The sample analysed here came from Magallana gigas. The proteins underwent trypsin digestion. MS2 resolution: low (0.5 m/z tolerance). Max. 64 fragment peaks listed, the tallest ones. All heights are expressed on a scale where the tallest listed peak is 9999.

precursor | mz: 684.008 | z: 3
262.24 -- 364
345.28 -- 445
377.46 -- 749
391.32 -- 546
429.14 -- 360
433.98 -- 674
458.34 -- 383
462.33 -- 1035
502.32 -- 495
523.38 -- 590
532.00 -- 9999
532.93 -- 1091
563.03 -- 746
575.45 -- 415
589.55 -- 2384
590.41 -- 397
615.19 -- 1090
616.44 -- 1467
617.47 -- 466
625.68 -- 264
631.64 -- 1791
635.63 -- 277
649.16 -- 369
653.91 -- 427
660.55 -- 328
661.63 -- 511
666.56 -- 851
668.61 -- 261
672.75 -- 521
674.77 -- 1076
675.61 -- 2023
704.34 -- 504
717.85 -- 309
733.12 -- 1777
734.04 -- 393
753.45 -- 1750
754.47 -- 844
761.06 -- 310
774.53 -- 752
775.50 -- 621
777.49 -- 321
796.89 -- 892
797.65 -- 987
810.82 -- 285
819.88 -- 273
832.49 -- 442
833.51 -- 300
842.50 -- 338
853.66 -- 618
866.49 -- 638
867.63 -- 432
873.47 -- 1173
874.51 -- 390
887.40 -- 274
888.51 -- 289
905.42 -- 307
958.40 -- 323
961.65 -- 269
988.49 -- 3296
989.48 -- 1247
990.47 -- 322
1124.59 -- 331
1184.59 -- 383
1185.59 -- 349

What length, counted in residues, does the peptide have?
18 residues.

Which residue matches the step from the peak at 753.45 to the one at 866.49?
Taking the difference yields 113.04, in agreement with leucine or isoleucine (L/I), residue mass 113.08.

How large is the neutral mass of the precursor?
2049.002 Da, i.e. (m/z − 1.00728) × 3.

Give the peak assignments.
502.32 → y4
616.44 → y5
753.45 → y6
866.49 → y7
532.00 → y9 2+
589.55 → y10 2+
675.61 → y12 2+
733.12 → y13 2+
796.89 → y14 2+
853.66 → y15 2+
631.64 → y16 3+
345.28 → b3
458.34 → b4
873.47 → b8
988.49 → b9
1184.59 → b11
666.56 → y12-H2O 2+
617.47 → y5 isotope
754.47 → y6 isotope
867.63 → y7 isotope
874.51 → b8 isotope
989.48 → b9 isotope
1185.59 → b11 isotope

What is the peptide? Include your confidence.
SAWLKDGDDPVIHNVNNR
Confidence: 99%

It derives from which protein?
procollagen-proline 4-dioxygenase (A0A8W8ILA0), residues 458 to 475; number of other genes with the same peptide: 3.

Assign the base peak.
Ion: y9 2+. m/z: 532.00. Corresponds to the last 9 residues (PVIHNVNNR), charge 2+.